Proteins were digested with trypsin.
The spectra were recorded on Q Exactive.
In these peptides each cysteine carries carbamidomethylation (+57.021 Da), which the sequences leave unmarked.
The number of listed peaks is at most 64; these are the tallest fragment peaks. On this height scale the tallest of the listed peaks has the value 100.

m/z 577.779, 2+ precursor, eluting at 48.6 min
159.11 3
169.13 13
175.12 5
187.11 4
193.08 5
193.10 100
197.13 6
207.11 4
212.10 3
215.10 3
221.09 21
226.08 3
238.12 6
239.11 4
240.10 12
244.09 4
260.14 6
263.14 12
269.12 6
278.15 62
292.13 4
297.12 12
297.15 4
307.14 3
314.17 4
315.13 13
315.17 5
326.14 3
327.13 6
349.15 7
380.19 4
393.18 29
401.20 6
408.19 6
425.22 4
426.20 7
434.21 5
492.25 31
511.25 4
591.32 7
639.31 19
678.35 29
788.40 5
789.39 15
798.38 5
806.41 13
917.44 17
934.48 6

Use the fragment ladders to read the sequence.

Neutral precursor mass: 1153.543 Da, from m/z 577.779 at charge 2+.

y series, reading in from the C-terminus, initial value water plus a proton (19.018):
y2 278.15: +259.13 = a gap that fits K + M (order open)
y3 393.18: +115.03 = D
y4 492.25: +99.07 = V
y5 591.32: +99.07 = V
y6 678.35: +87.03 = S
y7 806.41: +128.06 = Q
Remaining mass between the last y ion and MH+: 348.14 = an unassigned stretch

b ions read from the N-terminal end; the starting point is a proton (1.007):
b2 221.09: +220.08 = a gap that fits G + Y (order open)
b3 349.15: +128.06 = Q

These steps get as far as [220.08]QQSVVD[259.13], leaving the gaps open.

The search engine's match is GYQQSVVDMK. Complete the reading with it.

GY accounts for the 220.08 gap (calc. 220.085).
MK accounts for the 259.13 gap (calc. 259.135).
The peptide's calculated mass is 1153.544 Da.

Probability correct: 0.99
Interpreted peaks:
int(SV-CO) 159.11
int(SV) 187.11
a2+ 193.10
int(VD) 215.10
b2+ 221.09
y2-H2O+ 260.14
y2+ 278.15
int(YQ) 292.13
int(QSV-H2O) 297.15
int(VVD) 314.17
int(QSV) 315.17
b3+ 349.15
y3+ 393.18
int(SVVD) 401.20
y4+ 492.25
y5+ 591.32
y6+ 678.35
y7-H2O+ 788.40
y7-NH3+ 789.39
y7+ 806.41
y8-NH3+ 917.44